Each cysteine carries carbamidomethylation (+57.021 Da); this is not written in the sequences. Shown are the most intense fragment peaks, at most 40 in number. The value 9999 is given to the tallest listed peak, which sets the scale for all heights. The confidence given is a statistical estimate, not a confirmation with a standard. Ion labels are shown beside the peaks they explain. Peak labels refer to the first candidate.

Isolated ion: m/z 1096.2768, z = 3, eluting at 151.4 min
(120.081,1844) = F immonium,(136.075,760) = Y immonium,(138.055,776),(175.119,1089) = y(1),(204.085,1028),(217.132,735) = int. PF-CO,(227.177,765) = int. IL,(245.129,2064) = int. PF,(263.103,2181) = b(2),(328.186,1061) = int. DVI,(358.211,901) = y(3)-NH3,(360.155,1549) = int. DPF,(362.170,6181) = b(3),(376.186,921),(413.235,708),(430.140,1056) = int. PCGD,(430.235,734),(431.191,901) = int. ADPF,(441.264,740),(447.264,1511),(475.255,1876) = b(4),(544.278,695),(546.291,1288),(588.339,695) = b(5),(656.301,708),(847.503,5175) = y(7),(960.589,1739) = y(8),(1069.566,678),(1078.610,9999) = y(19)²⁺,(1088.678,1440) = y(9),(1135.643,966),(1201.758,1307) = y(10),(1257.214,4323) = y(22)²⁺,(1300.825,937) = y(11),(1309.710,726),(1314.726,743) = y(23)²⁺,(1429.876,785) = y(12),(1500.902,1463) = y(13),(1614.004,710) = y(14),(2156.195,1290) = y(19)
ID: FDVILADPFIPCGDLLAEVLKIPLVYSLR
P(correct): 0.99
Formula: C156H248N34O41S
Share of listed intensity explained: 82%
Backbone bonds with an ion: 16 of 28
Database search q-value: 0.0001
Protein: UDP-glucuronosyltransferase (Ugt2b34, Q8K154)
Residues: 148-176
Order not fixed by the main ion series: F1-D2, P8-I10, P11-L15, P23-L28

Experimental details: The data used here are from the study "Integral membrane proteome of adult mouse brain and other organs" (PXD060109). This one is from Mus musculus. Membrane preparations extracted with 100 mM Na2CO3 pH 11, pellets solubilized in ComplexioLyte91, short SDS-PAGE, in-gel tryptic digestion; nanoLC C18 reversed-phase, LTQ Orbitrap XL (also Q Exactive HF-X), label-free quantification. Conditions of this sample: genotype: wild type; material: intestine; extract: integral membrane fraction (carbonate-extracted); time: adult. Peptides were produced with trypsin as the protease.